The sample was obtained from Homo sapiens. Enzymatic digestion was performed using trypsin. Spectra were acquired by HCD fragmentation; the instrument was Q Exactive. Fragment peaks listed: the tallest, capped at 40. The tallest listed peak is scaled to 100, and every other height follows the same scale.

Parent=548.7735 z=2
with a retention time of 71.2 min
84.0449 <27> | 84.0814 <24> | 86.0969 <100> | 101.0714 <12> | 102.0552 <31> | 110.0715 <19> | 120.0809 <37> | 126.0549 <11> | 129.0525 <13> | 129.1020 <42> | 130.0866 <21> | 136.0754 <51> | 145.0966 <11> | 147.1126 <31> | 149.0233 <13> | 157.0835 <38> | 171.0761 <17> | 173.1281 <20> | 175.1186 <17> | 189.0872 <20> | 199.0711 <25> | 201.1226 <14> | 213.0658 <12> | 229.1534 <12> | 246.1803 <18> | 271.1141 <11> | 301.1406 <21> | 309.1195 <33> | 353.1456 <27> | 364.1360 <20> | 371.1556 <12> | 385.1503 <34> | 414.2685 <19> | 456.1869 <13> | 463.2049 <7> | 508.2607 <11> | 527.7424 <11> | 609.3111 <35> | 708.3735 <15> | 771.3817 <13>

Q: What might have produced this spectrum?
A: ESATVTC(+45.99)LVK
Certainty: 0.99
Could also be: -

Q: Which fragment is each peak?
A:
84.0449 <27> [E-H2O immonium] | 84.0814 <24> [K-NH3 immonium] | 86.0969 <100> [L/I immonium] | 101.0714 <12> [none] | 102.0552 <31> [a1] | 110.0715 <19> [none] | 120.0809 <37> [none] | 126.0549 <11> [none] | 129.0525 <13> [none] | 129.1020 <42> [y1-H2O] | 130.0866 <21> [y1-NH3] | 136.0754 <51> [none] | 145.0966 <11> [none] | 147.1126 <31> [y1] | 149.0233 <13> [none] | 157.0835 <38> [none] | 171.0761 <17> [none] | 173.1281 <20> [none] | 175.1186 <17> [none] | 189.0872 <20> [a2] | 199.0711 <25> [b2-H2O] | 201.1226 <14> [none] | 213.0658 <12> [none] | 229.1534 <12> [y2-NH3] | 246.1803 <18> [y2] | 271.1141 <11> [none] | 301.1406 <21> [none] | 309.1195 <33> [none] | 353.1456 <27> [none] | 364.1360 <20> [internal TC(+45.99)L] | 371.1556 <12> [b4-H2O] | 385.1503 <34> [none] | 414.2685 <19> [none] | 456.1869 <13> [none] | 463.2049 <7> [internal VTC(+45.99)L] | 508.2607 <11> [y4] | 527.7424 <11> [none] | 609.3111 <35> [y5] | 708.3735 <15> [y6] | 771.3817 <13> [none]